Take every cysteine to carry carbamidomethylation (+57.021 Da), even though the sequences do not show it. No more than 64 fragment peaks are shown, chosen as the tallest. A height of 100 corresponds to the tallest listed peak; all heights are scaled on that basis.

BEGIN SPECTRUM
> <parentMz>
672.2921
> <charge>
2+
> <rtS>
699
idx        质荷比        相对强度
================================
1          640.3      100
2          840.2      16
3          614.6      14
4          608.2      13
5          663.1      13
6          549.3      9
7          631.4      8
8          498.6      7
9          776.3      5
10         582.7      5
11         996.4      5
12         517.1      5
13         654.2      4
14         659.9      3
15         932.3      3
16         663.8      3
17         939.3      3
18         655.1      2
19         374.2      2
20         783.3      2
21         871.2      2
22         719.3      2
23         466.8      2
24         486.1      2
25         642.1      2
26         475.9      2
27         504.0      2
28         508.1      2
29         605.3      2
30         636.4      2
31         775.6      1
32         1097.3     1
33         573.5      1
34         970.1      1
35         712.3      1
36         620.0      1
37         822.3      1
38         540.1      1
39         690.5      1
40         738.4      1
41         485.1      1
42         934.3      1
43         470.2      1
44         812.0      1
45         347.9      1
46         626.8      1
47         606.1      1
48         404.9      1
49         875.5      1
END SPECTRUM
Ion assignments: y3 at 374.2, y6 at 783.3, y7 at 840.2, y8 at 939.3, y9 at 996.4, y9²⁺ at 498.6, y10²⁺ at 549.3, y11²⁺ at 614.6, precursor-H2O²⁺ at 663.1
ID: DMTGVGM[+15.9949]M[+15.9949]DAKR (confident)
Modified residues: oxidation on M7 and oxidation on M8 | Elemental formula: C51H90N16O20S3 | Calculated monoisotopic mass: 1342.5679 Da | Precursor error: +1.3 ppm | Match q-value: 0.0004 | Source protein: Elongation factor Ts (tsf, A0A2T5IK99) | Taxon: Trichococcus patagoniensis | Precursor neutral mass: 1342.570 Da | Residues the ladder does not order: M7-D9, A10-R12

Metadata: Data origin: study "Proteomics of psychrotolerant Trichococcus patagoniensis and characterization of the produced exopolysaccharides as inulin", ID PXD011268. The sample was obtained from Trichococcus patagoniensis. Sample details: strain: DSM 18806T; material: cells; treatment: growth at 30 °C; extract: French press lysate, in-gel tryptic digest; fraction: gel slice b. Proteins were cut into peptides with trypsin. Fragment spectra were generated by CID and measured on LTQ Orbitrap. Fragments were measured at unit resolution, so match them within 0.5 m/z.